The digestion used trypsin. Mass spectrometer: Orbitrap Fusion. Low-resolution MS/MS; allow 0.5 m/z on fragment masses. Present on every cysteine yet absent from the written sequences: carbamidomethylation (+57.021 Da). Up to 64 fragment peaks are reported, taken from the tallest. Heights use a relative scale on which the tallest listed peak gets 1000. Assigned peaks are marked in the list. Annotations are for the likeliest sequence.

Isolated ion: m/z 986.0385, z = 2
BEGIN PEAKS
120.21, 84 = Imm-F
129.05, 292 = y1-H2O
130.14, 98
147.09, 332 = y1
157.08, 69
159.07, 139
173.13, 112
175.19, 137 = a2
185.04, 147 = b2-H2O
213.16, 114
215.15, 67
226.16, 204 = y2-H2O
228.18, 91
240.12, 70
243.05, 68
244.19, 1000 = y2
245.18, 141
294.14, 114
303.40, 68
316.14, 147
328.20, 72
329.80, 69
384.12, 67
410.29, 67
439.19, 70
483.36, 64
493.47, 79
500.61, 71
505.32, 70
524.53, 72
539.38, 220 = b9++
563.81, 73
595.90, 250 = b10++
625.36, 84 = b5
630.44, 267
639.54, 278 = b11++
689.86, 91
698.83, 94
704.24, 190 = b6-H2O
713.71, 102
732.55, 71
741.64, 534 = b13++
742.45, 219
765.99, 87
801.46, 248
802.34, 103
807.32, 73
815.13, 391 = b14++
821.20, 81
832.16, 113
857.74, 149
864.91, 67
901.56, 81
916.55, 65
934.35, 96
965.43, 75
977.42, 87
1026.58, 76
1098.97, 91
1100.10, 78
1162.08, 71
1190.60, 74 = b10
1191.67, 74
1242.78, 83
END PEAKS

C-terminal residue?
The residue is lysine (K).

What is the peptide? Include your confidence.
TTEHRPEILLSFGFVPK
Match confidence: 99%
Close rivals: n/a

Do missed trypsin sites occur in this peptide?
Count: 0.

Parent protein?
5,10-methylenetetrahydrofolate reductase (MSMEG_6596, A0R6M0), residues 196 to 212; the same sequence is also encoded elsewhere (other genes: 1).

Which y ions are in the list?
y1 and y2.

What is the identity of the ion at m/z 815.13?
m/z: 815.13 | Ion: b14++ | Description: the first 14 residues (TTEHRPEILLSFGF), charge 2+